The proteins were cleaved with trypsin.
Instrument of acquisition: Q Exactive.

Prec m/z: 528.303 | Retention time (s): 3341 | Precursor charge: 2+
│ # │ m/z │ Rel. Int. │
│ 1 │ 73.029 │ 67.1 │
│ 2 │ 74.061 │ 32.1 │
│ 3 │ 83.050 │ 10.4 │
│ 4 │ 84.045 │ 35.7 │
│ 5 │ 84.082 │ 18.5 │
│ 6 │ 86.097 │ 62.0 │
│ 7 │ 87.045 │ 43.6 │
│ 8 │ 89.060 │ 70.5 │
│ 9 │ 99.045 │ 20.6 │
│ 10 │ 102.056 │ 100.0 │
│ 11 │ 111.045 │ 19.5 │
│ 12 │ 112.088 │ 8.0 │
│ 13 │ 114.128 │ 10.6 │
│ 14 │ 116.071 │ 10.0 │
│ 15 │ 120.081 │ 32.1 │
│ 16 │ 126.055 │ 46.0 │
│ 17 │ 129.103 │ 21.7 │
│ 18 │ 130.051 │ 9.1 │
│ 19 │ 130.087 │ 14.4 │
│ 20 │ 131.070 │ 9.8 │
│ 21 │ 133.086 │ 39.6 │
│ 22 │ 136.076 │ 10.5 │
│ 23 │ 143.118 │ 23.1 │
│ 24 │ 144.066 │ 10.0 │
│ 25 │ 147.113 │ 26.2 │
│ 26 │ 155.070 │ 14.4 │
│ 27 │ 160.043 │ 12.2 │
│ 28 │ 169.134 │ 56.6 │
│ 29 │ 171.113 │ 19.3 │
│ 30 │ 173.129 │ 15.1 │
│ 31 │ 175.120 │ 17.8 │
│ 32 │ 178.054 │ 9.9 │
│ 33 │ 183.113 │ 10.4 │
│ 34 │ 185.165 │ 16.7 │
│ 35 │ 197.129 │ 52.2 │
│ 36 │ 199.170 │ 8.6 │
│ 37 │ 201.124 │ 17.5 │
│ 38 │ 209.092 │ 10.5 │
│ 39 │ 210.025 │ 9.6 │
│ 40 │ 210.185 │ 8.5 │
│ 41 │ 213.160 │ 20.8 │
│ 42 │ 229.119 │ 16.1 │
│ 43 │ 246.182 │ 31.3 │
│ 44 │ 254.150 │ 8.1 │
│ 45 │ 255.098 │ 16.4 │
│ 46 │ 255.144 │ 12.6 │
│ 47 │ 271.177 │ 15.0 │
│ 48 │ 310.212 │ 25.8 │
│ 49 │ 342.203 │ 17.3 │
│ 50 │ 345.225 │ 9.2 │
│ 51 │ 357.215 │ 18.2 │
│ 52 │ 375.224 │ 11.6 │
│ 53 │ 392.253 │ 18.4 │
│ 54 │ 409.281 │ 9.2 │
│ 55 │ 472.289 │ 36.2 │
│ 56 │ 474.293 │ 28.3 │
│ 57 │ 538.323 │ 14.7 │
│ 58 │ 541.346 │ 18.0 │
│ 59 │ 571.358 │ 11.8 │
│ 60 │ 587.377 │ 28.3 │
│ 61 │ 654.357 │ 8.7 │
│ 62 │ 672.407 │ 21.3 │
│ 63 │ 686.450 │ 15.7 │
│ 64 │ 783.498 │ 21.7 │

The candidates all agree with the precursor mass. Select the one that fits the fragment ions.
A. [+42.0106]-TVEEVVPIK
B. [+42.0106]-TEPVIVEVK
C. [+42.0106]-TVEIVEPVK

B, i.e. [+42.0106]-TEPVIVEVK. How many b and y ions match? 2 for A, 9 for B and 3 for C.

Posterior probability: 99%
Fragment annotation: Imm-E at 102.056, Imm-L/I at 86.097, Imm-E-H2O at 84.045, Imm-T at 74.061, y_2 at 246.182, y_4 at 474.293, y_5 at 587.377, y_1 at 147.113, PVI internal at 310.212, y_1-H2O at 129.103, y_7 at 783.498, Imm-K-NH3 at 84.082, y_7^2 at 392.253, y_3-H2O at 357.215, IVE internal at 342.203, b_2-H2O at 255.098, y_6 at 686.450, PVIVE internal at 538.323, y_1-NH3 at 130.087, y_3 at 375.224, b_1 at 144.066, a_1 at 116.071, PVIV internal at 409.281